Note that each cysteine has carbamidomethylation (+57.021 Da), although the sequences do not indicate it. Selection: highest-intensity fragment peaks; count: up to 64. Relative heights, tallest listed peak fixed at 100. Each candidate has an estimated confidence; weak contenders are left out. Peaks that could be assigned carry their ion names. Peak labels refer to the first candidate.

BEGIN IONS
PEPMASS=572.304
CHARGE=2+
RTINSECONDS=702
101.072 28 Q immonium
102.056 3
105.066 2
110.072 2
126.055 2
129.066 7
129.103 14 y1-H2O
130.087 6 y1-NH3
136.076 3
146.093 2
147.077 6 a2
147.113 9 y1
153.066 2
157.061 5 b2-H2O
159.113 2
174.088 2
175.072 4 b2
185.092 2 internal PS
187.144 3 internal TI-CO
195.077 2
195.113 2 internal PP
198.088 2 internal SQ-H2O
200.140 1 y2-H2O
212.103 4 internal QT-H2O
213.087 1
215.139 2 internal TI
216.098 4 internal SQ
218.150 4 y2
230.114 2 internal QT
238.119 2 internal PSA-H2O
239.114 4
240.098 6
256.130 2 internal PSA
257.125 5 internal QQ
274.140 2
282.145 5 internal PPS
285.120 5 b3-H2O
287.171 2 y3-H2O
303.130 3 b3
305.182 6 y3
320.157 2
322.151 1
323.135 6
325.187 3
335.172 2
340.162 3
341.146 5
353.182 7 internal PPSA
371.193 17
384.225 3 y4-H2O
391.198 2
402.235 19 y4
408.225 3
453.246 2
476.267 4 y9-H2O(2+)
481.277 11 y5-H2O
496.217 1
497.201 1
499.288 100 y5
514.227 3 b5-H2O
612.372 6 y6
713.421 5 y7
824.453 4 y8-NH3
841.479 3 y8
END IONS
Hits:
* SSQQTIPPSAK (confidence 0.99)
Mods: none | Molecular formula: C48H82N14O18 | Calculated monoisotopic mass: 1142.5932 Da | Backbone bonds with an ion: 9 of 10 | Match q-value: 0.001 | Protein: Isocitrate dehydrogenase [NAD] subunit gamma 1, mitochondrial (Idh3g, P70404) | Taxon: Mus musculus | Cleavage: one end was not made by the enzyme

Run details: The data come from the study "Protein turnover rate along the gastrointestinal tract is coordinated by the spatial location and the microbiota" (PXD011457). The analysed material came from Mus musculus. Recorded for this sample: fraction: SAX fraction pH 11. The peptides come from proteins digested with trypsin. The technique used to fragment the peptides was HCD.